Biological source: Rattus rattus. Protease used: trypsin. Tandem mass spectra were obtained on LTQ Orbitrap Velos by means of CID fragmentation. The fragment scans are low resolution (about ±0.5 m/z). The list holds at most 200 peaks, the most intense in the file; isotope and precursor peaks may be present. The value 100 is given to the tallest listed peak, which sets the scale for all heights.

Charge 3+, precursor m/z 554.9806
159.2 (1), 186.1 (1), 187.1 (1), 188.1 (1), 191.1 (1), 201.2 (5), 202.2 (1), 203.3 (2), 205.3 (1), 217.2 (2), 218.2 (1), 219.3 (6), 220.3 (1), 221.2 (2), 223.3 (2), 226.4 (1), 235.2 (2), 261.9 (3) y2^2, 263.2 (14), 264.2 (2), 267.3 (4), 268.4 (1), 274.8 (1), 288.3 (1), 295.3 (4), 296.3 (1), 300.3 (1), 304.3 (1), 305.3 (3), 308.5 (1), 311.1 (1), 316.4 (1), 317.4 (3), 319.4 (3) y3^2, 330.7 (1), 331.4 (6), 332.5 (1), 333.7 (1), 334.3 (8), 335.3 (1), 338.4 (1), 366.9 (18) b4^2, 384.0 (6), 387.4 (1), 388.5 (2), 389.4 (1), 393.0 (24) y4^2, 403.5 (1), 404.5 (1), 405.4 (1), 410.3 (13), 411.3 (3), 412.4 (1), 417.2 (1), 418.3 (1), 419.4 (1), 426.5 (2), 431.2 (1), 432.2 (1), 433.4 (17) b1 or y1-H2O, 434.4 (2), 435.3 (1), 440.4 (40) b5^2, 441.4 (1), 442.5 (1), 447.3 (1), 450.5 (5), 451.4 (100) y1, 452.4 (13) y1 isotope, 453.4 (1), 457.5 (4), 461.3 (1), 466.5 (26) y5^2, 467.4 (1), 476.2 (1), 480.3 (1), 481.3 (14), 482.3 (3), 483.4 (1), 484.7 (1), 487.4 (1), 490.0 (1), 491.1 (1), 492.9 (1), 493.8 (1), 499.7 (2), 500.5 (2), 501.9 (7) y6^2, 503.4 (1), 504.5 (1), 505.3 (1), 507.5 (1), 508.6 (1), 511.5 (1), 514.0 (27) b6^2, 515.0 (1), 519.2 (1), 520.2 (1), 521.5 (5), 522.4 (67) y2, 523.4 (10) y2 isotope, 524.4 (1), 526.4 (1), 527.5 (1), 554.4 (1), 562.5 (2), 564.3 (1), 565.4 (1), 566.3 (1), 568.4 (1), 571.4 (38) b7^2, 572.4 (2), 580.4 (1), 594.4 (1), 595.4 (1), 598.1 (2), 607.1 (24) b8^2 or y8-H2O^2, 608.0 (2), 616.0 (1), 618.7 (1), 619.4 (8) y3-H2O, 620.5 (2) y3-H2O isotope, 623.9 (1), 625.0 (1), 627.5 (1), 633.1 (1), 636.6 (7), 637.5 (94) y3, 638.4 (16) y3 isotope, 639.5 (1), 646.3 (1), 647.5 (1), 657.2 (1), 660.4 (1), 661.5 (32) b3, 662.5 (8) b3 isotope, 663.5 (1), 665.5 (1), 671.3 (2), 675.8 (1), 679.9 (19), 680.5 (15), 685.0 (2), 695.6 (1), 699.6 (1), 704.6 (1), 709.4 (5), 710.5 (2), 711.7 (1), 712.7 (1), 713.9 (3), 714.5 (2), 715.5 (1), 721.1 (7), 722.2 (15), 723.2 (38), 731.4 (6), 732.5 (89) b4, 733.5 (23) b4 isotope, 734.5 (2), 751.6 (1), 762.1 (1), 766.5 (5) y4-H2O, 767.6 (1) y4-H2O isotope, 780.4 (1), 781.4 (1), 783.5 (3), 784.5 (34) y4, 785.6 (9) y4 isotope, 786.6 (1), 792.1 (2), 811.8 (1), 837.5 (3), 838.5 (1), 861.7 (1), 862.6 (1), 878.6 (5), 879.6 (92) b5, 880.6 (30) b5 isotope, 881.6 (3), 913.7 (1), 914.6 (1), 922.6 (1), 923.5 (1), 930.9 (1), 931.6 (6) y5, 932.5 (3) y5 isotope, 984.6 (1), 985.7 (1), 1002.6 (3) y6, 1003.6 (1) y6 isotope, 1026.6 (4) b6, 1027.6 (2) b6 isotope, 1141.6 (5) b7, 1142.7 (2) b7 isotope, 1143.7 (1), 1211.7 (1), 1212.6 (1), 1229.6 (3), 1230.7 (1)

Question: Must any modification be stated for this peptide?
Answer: Yes, it bears an iTRAQ 8-plex tag on the N-terminus and an iTRAQ 8-plex tag on K9.

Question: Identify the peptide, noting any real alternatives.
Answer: (itraq8)-QDIAFFDAK(itraq8)
Reliability: 99%